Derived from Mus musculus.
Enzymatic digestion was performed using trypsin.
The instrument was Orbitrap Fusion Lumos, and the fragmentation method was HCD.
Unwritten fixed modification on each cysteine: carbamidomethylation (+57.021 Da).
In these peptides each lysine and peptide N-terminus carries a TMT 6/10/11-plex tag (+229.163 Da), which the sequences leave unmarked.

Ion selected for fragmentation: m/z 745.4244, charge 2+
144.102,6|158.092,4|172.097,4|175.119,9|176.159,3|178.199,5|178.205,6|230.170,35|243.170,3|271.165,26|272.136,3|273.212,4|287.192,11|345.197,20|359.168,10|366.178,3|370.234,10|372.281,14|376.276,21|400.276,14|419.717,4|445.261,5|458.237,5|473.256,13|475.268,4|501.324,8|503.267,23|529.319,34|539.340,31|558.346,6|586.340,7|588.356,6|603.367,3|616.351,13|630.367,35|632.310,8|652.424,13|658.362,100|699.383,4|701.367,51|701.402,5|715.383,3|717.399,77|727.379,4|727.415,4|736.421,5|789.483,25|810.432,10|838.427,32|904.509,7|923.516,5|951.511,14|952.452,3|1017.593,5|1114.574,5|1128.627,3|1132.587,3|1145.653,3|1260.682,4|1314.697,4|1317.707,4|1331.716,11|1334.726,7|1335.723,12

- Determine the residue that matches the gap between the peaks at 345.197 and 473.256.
  The match is glutamine (Q): gap 128.059, residue mass 128.059.

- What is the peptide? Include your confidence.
  DQLDHIYK
Estimated confidence: high, 99%
Close rivals: none in contention

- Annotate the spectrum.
  701.367 b4 | 230.170 intact tag | 838.427 b5 | 539.340 y2 | 789.483 y4 | 376.276 y1 | 345.197 b1 | 951.511 b6 | 652.424 y3 | 473.256 b2 | 810.432 a5 | 586.340 b3 | 904.509 y5 | 558.346 a3 | 1114.574 b7 | 445.261 a2 | 923.516 a6 | 1017.593 y6 | 736.421 p-H2O^2+ | 419.717 b5^2+ | 1145.653 y7 | 1128.627 y7-NH3 | 366.178 internal-LDH

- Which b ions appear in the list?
  b1, b2, b3, b4, b5, b6 and b7.